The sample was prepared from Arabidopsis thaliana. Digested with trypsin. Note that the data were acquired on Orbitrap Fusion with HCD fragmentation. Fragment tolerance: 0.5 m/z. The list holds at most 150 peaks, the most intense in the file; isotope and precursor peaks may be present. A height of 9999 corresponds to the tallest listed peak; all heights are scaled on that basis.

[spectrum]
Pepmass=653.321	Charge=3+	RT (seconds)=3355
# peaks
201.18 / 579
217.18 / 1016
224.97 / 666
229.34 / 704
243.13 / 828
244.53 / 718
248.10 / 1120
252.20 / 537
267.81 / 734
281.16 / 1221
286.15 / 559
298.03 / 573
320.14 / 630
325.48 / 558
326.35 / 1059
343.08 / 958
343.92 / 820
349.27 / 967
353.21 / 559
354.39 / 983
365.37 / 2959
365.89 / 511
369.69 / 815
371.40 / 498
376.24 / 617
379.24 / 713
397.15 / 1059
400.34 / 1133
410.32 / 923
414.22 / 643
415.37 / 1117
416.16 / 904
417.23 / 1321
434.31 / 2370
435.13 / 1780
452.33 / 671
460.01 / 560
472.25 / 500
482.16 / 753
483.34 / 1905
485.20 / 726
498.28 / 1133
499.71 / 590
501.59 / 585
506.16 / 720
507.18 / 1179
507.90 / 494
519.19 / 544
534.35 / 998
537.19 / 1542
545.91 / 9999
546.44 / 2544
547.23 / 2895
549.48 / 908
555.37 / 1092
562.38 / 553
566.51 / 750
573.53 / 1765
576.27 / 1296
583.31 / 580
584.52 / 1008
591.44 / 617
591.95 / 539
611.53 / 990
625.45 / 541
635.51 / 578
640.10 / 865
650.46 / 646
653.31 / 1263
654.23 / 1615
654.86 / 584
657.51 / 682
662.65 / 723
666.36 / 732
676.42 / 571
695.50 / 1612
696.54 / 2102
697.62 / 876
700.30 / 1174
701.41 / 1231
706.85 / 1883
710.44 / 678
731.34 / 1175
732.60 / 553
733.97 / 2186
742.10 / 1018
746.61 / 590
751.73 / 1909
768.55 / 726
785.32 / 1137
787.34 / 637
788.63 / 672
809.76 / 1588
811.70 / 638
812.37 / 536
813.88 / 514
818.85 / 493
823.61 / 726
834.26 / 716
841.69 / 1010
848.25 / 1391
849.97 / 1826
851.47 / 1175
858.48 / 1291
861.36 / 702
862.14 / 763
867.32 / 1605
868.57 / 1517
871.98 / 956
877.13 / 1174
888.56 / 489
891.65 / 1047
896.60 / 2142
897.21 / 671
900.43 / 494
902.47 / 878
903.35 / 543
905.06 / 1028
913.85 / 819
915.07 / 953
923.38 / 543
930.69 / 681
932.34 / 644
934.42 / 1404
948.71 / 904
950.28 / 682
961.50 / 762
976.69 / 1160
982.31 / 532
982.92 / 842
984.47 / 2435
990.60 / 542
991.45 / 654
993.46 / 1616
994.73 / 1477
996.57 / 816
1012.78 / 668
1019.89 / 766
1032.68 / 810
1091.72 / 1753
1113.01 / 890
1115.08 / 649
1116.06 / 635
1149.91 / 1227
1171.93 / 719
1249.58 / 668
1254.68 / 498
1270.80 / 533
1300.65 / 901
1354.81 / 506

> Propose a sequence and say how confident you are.
PAPLDATSDPPSLFDGTTR
Estimated probability: 99%
Alternatives: none

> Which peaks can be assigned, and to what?
- 379.24: b4
- 434.31: y4
- 483.34: b10++
- 545.91: y10++
- 549.48: y5
- 666.36: b7
- 696.54: y6
- 896.60: y8
- 993.46: y9

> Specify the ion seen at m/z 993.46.
The peak at m/z 993.46 comes from y9, that is, the last 9 residues (PSLFDGTTR), charge 1+.

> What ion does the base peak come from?
The peak at m/z 545.91 is assigned to y10++, which represents the last 10 residues (PPSLFDGTTR), charge 2+.

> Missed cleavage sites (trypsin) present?
Missed sites: 0.